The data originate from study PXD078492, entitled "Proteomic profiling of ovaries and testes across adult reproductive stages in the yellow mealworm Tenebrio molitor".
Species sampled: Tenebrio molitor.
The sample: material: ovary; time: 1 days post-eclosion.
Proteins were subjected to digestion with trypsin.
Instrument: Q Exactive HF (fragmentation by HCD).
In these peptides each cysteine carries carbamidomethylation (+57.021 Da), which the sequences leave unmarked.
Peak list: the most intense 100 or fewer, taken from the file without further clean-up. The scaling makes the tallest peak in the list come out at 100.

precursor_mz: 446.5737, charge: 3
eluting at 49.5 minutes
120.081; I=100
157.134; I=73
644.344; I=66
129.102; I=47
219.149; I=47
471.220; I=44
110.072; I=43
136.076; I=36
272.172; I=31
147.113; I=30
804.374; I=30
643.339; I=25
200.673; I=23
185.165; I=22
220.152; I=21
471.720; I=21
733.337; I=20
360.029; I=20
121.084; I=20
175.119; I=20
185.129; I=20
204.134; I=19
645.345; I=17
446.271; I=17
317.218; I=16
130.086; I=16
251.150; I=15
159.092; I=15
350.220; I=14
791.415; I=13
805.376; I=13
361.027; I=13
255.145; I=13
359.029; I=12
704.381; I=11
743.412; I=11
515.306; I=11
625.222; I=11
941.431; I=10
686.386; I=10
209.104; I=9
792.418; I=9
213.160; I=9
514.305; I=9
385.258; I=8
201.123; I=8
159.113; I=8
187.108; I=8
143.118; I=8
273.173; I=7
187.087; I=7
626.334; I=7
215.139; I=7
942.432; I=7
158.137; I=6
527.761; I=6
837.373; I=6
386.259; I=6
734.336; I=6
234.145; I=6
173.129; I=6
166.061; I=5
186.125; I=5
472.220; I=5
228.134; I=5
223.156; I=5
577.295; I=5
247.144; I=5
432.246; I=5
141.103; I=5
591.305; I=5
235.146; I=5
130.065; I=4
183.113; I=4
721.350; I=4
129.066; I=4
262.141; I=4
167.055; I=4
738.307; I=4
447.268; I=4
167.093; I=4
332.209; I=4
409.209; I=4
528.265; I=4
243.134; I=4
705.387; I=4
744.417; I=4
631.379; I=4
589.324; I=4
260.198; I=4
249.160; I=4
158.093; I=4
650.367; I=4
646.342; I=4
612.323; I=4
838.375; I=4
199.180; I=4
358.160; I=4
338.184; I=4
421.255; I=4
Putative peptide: ALVIHAGEDDLGK
Assignment confidence: confident
Formula: C58H96N16O20
Calculated monoisotopic mass: 1336.6987 Da
Bond coverage: 9 of 12
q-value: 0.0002
Protein's organism: Tenebrio molitor
Stretches of unproven order: A1-L2, G7-D9
Peaks accounted for: 110.072 (immonium H), 129.102 (y(1)-H2O), 130.086 (y(1)-NH3), 147.113 (y(1)), 157.134 (a(2)), 158.137 (a(2) 13C), 159.113 (y(3)++), 185.129 (b(2)), 186.125 (y(2)-H2O), 187.108 (y(2)-NH3), 204.134 (y(2)), 317.218 (y(3)), 350.220 (internal VIH), 421.255 (internal VIHA), 432.246 (y(4)), 471.220 (y(9)++), 471.720 (y(9)++ 13C), 472.220 (y(9)++ 13C2), 527.761 (y(10)++), 528.265 (y(10)++ 13C), 577.295 (y(11)++), 733.337 (y(7)), 734.336 (y(7) 13C), 804.374 (y(8)), 805.376 (y(8) 13C), 941.431 (y(9)), 942.432 (y(9) 13C)